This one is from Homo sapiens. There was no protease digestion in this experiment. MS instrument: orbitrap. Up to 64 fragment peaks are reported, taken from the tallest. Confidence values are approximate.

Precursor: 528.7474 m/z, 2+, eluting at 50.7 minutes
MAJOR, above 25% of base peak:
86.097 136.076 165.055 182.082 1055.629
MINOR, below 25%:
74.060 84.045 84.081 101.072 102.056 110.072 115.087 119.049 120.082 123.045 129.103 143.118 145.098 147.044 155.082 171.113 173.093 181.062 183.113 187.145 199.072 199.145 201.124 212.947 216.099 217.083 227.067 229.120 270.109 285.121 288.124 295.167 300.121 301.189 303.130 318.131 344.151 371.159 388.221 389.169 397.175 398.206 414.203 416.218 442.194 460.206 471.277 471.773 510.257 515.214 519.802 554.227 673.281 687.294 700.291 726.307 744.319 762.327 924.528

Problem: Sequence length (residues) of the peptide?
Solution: The peptide has 11 residues.

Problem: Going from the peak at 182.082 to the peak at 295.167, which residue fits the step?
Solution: A difference of 113.085 is observed; it matches leucine or isoleucine (L/I), residue mass 113.084.

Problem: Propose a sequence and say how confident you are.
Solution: ATDTASGTGLY (confidence 99%)

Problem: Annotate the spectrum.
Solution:
y1: 182.082
y2: 295.167
y5: 510.257
b2: 173.093
b3: 288.124
b4: 389.169
b5: 460.206
b9: 762.327
b2-H2O: 155.082
b3-H2O: 270.109
b4-H2O: 371.159
b5-H2O: 442.194
b8-H2O: 687.294
b9-H2O: 744.319
a2: 145.098
internal GL-CO: 143.118
internal GL: 171.113
internal TD-H2O: 199.072
internal ASG: 216.099
internal TD: 217.083
internal TDT-H2O: 300.121
internal SGTG: 303.130
internal TDT: 318.131
imm. T: 74.060
imm. L/I: 86.097
imm. Y: 136.076

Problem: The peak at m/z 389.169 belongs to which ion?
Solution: Ion: b4. m/z: 389.169. Corresponds to the first 4 residues (ATDT), charge 1+.

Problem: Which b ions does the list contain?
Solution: b2, b3, b4, b5 and b9.

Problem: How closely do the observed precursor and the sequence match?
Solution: Referenced to the computed m/z of 528.7458, the error is +3.0 ppm.